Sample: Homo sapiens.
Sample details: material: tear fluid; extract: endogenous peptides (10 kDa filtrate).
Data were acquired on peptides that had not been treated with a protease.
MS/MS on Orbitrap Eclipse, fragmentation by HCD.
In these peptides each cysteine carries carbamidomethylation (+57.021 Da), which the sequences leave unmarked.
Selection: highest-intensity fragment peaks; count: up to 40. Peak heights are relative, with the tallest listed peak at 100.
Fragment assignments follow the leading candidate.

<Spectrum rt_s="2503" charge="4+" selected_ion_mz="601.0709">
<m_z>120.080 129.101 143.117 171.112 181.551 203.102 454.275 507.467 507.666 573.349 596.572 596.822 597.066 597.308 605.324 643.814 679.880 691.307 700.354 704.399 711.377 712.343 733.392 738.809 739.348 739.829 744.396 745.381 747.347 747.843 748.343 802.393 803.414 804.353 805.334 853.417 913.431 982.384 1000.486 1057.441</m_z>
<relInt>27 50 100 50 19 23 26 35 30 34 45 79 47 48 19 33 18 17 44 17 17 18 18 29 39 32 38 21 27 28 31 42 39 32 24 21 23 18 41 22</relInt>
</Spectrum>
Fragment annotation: 802.393 is y7, 643.814 is y11++, 700.354 is y12++, 711.377 is y19+++, 744.396 is y20+++, 171.112 is b2, 679.880 is b13++, 913.431 is y8-NH3, 143.117 is a2, 596.572 is prec-H2O++++, 596.822 is prec-NH3++++, 120.080 is imm F
Proposed sequence: AVVKKGGSFQLNELQGLKSCHT (prob. 90%)
Monoisotopic mass: 2400.2584 Da
Mass error: -1.6 ppm
Explained intensity: 39%
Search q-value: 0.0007
Taxon: Homo sapiens
Precursor neutral mass: 2400.254 Da
Order taken from the database: A1-V2, K4-Q10, N12-E13, L14-Q15, G16-T22